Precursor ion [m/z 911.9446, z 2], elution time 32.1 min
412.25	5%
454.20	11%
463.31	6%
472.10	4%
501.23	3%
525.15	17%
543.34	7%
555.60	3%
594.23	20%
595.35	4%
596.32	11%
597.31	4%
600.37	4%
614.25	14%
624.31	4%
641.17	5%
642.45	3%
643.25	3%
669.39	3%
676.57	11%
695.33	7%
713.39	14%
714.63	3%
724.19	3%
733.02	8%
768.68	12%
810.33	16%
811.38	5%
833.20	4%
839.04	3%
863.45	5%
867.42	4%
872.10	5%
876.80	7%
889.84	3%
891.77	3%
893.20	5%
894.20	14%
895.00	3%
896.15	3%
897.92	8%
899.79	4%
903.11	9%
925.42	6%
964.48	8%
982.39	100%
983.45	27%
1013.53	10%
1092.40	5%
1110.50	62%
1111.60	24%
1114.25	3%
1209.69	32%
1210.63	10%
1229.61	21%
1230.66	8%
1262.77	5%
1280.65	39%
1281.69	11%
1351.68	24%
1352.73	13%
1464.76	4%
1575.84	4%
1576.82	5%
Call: ASEALAAVKGDTDMSGATK (very strong, 99%)
Modifications: none | Molecular formula: C74H127N21O30S | Precursor error: -1.8 ppm
Assignments:
412.25	5% = none
454.20	11% = b5-H2O
463.31	6% = none
472.10	4% = b5
501.23	3% = none
525.15	17% = b6-H2O
543.34	7% = b6
555.60	3% = none
594.23	20% = y6
595.35	4% = y6 iso1
596.32	11% = b7-H2O
597.31	4% = none
600.37	4% = none
614.25	14% = b7
624.31	4% = none
641.17	5% = none
642.45	3% = none
643.25	3% = none
669.39	3% = none
676.57	11% = y14++
695.33	7% = b8-H2O
713.39	14% = b8
714.63	3% = none
724.19	3% = none
733.02	8% = y15++
768.68	12% = y16++
810.33	16% = y8
811.38	5% = y8 iso1
833.20	4% = none
839.04	3% = none
863.45	5% = none
867.42	4% = none
872.10	5% = none
876.80	7% = none
889.84	3% = none
891.77	3% = none
893.20	5% = none
894.20	14% = none
895.00	3% = none
896.15	3% = none
897.92	8% = none
899.79	4% = none
903.11	9% = parent-H2O++
925.42	6% = y9
964.48	8% = y10-H2O
982.39	100% = y10
983.45	27% = y10 iso1
1013.53	10% = b11
1092.40	5% = none
1110.50	62% = y11
1111.60	24% = y11 iso1
1114.25	3% = none
1209.69	32% = y12
1210.63	10% = y12 iso1
1229.61	21% = b13
1230.66	8% = b13 iso1
1262.77	5% = none
1280.65	39% = y13
1281.69	11% = y13 iso1
1351.68	24% = y14
1352.73	13% = y14 iso1
1464.76	4% = y15
1575.84	4% = b17
1576.82	5% = b17 iso1

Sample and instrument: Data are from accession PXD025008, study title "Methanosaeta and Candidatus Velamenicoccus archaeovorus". Conditions of this sample: run type: fraction series; organism: Methanosaeta and Candidatus Velamenicoccus archaeovorus (enrichment culture); material: cells; medium: methanogenic medium with limonene as carbon source; extract: 10 000 S pellet (10kS cells); fraction: gel slice 01. Peptides were produced with trypsin as the protease. Peptides were fragmented with CID and the spectra were recorded on LTQ Orbitrap Velos. Low-resolution MS/MS; allow 0.5 m/z on fragment masses.